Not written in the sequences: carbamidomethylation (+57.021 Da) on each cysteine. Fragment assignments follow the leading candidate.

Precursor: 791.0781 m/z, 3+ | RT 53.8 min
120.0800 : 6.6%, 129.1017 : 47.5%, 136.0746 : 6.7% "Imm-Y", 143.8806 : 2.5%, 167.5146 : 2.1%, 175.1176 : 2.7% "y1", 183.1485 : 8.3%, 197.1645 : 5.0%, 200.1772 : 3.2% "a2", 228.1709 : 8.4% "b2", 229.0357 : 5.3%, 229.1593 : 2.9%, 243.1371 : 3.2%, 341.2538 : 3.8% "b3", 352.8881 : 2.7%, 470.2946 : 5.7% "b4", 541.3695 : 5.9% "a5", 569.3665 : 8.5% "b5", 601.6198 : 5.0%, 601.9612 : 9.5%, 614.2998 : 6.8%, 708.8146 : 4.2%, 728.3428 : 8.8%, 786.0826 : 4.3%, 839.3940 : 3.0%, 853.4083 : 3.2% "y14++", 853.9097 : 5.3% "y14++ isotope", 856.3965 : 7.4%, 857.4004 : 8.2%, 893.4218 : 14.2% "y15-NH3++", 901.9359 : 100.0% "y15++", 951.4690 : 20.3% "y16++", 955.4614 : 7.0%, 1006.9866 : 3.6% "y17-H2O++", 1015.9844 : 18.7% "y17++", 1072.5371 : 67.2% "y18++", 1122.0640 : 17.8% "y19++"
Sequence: KVLEVPPVVYSRQEQEEEGR 90%
Calculated mass: 2370.2179 Da | Precursor error: -2.3 ppm | Source protein: Cytosolic acyl coenzyme A thioester hydrolase (ACOT7, O00154) | Residues: 172-191 | Taxon: Homo sapiens | Order not fixed by the main ion series: P7-G19

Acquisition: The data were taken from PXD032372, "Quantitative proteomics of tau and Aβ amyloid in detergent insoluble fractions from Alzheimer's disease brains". This one is from Homo sapiens. Sample details: material: frontal cortex; clinical group: Alzheimer's disease. Peptides were generated by digestion with Lys-N. Fragmentation by HCD; spectra measured on Orbitrap Eclipse.